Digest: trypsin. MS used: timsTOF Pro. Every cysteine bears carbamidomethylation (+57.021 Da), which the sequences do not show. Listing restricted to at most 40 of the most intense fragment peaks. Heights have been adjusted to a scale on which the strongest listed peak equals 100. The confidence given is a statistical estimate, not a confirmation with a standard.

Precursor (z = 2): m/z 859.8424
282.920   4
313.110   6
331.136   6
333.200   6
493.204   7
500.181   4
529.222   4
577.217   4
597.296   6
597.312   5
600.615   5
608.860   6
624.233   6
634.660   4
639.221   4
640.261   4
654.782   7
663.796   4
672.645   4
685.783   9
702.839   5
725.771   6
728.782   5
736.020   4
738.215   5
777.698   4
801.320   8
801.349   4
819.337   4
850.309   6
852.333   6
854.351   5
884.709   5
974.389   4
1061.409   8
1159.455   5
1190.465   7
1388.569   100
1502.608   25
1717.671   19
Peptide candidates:
1) ESNPTESDM(ox)DTYWK - 90%
Elemental formula: C72H103N17O30S | Theoretical neutral mass: 1717.6777 Da | Explained intensity: 51% | Bonds covered: 6 of 13 | Measured neutral mass: 1717.670 Da
Annotation:
282.920   4 = n/a
313.110   6 = b(3)-H2O
331.136   6 = n/a
333.200   6 = n/a
493.204   7 = n/a
500.181   4 = n/a
529.222   4 = b(5)
577.217   4 = n/a
597.296   6 = y(4)
597.312   5 = n/a
600.615   5 = n/a
608.860   6 = n/a
624.233   6 = n/a
634.660   4 = n/a
639.221   4 = n/a
640.261   4 = b(6)-H2O
654.782   7 = n/a
663.796   4 = n/a
672.645   4 = n/a
685.783   9 = y(11)-H2O++
702.839   5 = n/a
725.771   6 = n/a
728.782   5 = n/a
736.020   4 = n/a
738.215   5 = n/a
777.698   4 = n/a
801.320   8 = n/a
801.349   4 = n/a
819.337   4 = n/a
850.309   6 = n/a
852.333   6 = n/a
854.351   5 = n/a
884.709   5 = n/a
974.389   4 = y(7)
1061.409   8 = y(8)
1159.455   5 = n/a
1190.465   7 = y(9)
1388.569   100 = y(11)
1502.608   25 = y(12)
1717.671   19 = n/a